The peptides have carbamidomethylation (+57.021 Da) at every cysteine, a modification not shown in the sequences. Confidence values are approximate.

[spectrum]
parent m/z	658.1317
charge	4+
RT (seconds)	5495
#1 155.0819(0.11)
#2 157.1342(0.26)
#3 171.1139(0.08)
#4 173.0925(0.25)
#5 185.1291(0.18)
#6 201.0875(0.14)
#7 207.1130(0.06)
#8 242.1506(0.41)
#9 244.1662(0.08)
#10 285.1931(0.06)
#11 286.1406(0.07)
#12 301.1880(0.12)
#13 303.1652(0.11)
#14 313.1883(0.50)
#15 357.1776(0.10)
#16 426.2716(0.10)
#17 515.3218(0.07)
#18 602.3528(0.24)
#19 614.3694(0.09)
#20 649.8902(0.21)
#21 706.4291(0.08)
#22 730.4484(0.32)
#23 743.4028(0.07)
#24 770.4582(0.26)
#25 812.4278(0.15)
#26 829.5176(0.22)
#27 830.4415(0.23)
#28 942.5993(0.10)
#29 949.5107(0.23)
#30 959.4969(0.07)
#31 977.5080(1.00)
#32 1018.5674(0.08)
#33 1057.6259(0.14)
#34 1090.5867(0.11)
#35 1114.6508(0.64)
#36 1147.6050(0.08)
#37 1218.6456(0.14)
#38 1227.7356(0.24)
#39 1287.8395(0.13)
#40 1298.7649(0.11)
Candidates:
1. AETARLTSFIGAIAIGDLVKSTLGPK (prob. 99%)
Formula: C118H201N31O36
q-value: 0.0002
Protein match: T-complex protein 1 subunit beta (CCT2, P78371)
Protein positions: 21-46
Order taken from the database: A1-E2, T3-T7, T22-L23, P25-K26
Marked peaks: int GP (155.0819) | int AI-CO (157.1342) | int IG (171.1139) | a2 (173.0925) | int AI (185.1291) | b2 (201.0875) | int IGA (242.1506) | y2 (244.1662) | int IGD (286.1406) | y3 (301.1880) | int GAIA (313.1883) | int AIGD (357.1776) | y5 (515.3218) | y6 (602.3528) | y12 2+ (614.3694) | y13 2+ (649.8902) | y14 2+ (706.4291) | y7 (730.4484) | b7 (743.4028) | y16 2+ (770.4582) | b8-H2O (812.4278) | y8 (829.5176) | b8 (830.4415) | y9 (942.5993) | a9 (949.5107) | b9-H2O (959.4969) | b9 (977.5080) | y10 (1057.6259) | b10 (1090.5867) | y11 (1114.6508) | b11 (1147.6050) | b12 (1218.6456) | y12 (1227.7356) | y13 (1298.7649)

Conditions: The biological material was derived from Homo sapiens. Recorded for this sample: material: cells; treatment: in situ cross-linking with DSS; extract: anti-CCT antibody immunoprecipitation. The proteins had been digested by trypsin. Which instrument and fragmentation? Q Exactive HF and HCD.